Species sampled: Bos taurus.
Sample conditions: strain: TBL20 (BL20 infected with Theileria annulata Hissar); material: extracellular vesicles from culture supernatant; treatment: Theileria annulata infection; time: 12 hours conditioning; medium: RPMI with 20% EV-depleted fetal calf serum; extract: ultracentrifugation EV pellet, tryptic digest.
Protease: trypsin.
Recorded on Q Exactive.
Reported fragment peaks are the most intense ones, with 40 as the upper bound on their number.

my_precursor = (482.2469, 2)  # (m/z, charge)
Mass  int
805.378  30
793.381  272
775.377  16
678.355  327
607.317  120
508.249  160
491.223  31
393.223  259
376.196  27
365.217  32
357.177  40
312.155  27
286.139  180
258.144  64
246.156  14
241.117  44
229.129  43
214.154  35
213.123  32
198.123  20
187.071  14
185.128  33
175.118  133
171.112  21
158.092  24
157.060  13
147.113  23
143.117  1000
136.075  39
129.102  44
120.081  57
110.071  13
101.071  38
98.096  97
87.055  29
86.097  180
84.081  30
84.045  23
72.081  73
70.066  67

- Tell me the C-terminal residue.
  That is arginine (R).

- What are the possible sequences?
  [Carbamidomethyl]-LDAVDFAR
Match probability: 85%
Could also be: none found

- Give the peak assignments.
  72.081 [immonium V]; 86.097 [immonium L/I]; 120.081 [immonium F]; 143.117 [a1]; 158.092 [y1-NH3]; 171.112 [b1]; 175.118 [y1]; 187.071 [int. DA]; 229.129 [y2-NH3]; 246.156 [y2]; 258.144 [a2]; 286.139 [b2]; 357.177 [b3]; 376.196 [y3-NH3]; 393.223 [y3]; 491.223 [y4-NH3]; 508.249 [y4]; 607.317 [y5]; 678.355 [y6]; 775.377 [y7-H2O]; 793.381 [y7]

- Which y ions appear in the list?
  y1, y2, y3, y4, y5, y6 and y7.

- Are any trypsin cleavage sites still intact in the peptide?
  It has none.